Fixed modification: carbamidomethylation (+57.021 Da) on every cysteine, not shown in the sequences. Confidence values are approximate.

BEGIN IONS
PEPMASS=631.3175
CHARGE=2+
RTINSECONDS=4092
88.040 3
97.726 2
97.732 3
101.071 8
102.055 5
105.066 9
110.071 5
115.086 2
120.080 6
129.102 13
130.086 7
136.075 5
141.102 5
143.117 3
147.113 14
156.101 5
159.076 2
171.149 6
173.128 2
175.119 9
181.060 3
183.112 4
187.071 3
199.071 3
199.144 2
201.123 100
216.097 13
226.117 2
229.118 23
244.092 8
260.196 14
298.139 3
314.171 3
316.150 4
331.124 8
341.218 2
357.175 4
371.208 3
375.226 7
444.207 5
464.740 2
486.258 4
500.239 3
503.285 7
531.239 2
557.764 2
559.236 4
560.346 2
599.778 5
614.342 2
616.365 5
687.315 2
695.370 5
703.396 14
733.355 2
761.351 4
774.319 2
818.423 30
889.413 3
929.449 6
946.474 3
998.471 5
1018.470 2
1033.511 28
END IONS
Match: DISQDSLQDIK, 0.99
PTMs: none
Monoisotopic mass: 1260.6198 Da
Mass error: +0.5 ppm
Bonds covered: 9 of 10
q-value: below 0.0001
Source protein: E3 ubiquitin-protein ligase ARIH1 (Arih1, Q9Z1K5)
Protein's organism: Mus musculus
Measured neutral mass: 1260.620 Da
Order taken from the database: D1-I2
Annotation: 88.040 -> a1, 101.071 -> Q immonium, 129.102 -> y1-18, 130.086 -> y1-17, 147.113 -> y1, 201.123 -> a2, 216.097 -> int. SQ, 229.118 -> b2, 244.092 -> int. QD, 260.196 -> y2, 298.139 -> b3-18, 316.150 -> b3, 331.124 -> int. SQD, 357.175 -> int. LQD, 375.226 -> y3, 444.207 -> b4, 464.740 -> y8-18^2+, 486.258 -> y4-17, 503.285 -> y4, 531.239 -> a5, 559.236 -> b5, 616.365 -> y5, 703.396 -> y6, 818.423 -> y7, 929.449 -> y8-17, 946.474 -> y8, 1033.511 -> y9

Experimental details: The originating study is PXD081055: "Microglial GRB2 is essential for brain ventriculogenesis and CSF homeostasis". The sample was obtained from Mus musculus. Recorded for this sample: material: whole brain; genotype: microglia-specific Grb2 knockout (Cx3cr1-Cre Grb2 fl/fl); health: hydrocephalus. Proteolysis was carried out with trypsin. Instrument: Q Exactive Plus; fragmentation: HCD.